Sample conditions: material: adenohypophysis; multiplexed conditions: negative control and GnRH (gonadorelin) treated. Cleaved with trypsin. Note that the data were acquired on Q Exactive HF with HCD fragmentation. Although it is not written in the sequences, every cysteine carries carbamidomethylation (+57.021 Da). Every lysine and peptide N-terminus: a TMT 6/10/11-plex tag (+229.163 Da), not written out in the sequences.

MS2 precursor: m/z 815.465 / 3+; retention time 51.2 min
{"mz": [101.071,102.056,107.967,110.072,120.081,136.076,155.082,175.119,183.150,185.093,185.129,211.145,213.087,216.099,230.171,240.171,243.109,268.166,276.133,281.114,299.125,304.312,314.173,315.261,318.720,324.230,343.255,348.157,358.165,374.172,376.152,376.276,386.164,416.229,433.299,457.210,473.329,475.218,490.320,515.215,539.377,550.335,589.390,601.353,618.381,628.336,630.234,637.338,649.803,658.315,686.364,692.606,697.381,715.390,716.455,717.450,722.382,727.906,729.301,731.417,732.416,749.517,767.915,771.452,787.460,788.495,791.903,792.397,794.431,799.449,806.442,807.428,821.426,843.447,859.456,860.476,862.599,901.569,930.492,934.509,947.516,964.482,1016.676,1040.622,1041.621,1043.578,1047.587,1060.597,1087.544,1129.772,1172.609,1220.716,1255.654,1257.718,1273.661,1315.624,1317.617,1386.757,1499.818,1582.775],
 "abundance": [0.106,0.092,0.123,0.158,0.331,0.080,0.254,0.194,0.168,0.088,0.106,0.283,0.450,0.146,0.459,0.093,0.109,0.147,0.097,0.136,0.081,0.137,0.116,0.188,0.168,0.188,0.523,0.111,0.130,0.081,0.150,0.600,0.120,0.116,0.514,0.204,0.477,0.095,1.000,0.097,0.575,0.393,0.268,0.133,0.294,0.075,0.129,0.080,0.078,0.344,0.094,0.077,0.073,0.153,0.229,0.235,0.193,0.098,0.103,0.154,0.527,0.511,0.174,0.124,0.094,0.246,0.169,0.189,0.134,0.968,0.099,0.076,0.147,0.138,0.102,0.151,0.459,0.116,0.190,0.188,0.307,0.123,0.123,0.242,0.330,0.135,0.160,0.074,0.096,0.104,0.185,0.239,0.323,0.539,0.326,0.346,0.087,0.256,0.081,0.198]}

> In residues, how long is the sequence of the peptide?
It contains 20 residues.

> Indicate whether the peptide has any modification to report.
Yes, it is modified: deamidation on N16.

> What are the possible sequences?
IPVPILPGLPMNNHGN[+0.9840]YIVR
Confidence in the match: 98%

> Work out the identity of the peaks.
175.119 y1; 550.335 y4; 722.382 y6; 859.456 y7; 1087.544 y9; 1315.624 y11; 658.315 y11++; 1582.775 y14; 791.903 y14++; 343.255 b1; 539.377 b3; 749.517 b5; 862.599 b6; 1016.676 b8; 1129.772 b9; 649.803 y11-NH3++; 315.261 a1; 268.166 int(LPG); 324.230 int(PIL); 110.072 H immonium; 136.076 Y immonium; 230.171 whole tag